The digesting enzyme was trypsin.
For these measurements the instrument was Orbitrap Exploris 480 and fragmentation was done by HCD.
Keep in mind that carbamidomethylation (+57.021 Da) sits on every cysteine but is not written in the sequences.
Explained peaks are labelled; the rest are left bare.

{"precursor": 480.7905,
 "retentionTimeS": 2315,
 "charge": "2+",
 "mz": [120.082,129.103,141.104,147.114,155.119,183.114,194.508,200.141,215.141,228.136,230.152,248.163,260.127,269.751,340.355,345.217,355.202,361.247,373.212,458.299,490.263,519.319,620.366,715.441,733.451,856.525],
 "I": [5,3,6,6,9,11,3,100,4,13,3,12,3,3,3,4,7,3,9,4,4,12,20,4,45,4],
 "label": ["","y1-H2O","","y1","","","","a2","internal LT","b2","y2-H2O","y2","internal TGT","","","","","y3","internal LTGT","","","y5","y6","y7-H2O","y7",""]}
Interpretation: NILTGTLTK (99%)
Modifications: none
Share of listed intensity explained: 79%
Residues the ladder does not order: N1-I2, G5-T6